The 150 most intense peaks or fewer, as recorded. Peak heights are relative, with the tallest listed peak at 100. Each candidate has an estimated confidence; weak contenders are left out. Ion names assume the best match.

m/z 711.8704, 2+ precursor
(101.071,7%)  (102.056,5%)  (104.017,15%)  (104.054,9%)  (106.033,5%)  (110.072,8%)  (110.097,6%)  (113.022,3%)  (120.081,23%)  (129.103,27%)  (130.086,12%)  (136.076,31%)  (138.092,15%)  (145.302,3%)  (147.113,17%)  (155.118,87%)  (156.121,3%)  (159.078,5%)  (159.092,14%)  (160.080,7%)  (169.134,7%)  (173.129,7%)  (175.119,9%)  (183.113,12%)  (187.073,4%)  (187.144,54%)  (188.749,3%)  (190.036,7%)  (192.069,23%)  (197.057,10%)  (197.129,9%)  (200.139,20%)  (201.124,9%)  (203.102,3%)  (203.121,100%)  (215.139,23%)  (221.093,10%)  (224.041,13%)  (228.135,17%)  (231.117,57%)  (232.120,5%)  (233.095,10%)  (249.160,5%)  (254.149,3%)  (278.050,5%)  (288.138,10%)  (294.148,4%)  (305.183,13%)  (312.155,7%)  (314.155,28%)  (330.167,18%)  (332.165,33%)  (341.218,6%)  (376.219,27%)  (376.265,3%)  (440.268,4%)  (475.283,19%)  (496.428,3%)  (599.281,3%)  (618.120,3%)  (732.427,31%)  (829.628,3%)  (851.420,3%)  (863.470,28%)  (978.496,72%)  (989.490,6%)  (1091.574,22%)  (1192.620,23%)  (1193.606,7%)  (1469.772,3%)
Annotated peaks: 147.113 y1, 305.183 y3, 376.219 y4, 475.283 y5, 732.427 y8, 863.470 y9, 978.496 y10, 1091.574 y11, 1192.620 y12, 231.117 b2, 332.165 b3, 129.103 y1-H2O, 130.086 y1-NH3, 314.155 b3-H2O, 203.121 a2, 159.078 internal GT, 173.129 internal TV-CO, 183.113 internal TV-H2O, 187.144 internal TL-CO, 197.129 internal TL-H2O, 201.124 internal TV, 215.139 internal TL, 228.135 internal VAG, 233.095 internal MT, 312.155 internal TLD-H2O, 330.167 internal TLD, 104.054 imm. M, 232.120 b2 iso1
Assignment: VMTLDMGTVVAGTK (very strong, 99%)
Formula: C60H107N15O20S2
Theoretical neutral mass: 1421.7258 Da
Error: +0.3 ppm
Backbone bonds with an ion: 9 of 13
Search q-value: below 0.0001
Source protein: Negative regulator of genetic competence ClpC/MecB (clpC, P37571)
Protein's organism: Bacillus subtilis
Precursor neutral mass: 1421.726 Da

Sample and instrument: The material is from Bacillus subtilis subsp. subtilis str. 168. Digest: trypsin. Instrument = Q Exactive.